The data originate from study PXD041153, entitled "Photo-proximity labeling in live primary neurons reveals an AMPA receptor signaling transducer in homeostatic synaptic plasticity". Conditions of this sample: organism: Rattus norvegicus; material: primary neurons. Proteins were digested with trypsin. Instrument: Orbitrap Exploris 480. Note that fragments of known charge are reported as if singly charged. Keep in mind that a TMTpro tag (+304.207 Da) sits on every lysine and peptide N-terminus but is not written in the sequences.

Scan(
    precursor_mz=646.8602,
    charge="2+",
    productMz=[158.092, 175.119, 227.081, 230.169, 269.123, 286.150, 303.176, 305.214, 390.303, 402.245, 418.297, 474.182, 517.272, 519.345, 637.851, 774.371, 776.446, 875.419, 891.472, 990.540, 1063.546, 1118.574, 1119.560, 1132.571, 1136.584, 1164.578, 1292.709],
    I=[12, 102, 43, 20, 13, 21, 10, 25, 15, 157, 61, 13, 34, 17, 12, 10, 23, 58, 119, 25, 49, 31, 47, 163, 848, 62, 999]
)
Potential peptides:
1. ITQEDVQR (99%)
Modifications: only the fixed ones
Molecular formula: C48[13C]7H94N14[15N]2O19
Explained intensity: 57%
Residues whose order the peaks leave open: Q3-E4
Ion assignments: 158.092 y(1)-NH3, 175.119 y(1), 286.150 y(2)-NH3, 303.176 y(2), 305.214 intact tag, 390.303 a(1), 402.245 y(3), 418.297 b(1), 474.182 int. TQED, 517.272 y(4), 519.345 b(2), 637.851 p-H2O++, 774.371 y(6), 776.446 b(4), 875.419 y(7), 891.472 b(5), 990.540 b(6), 1292.709 p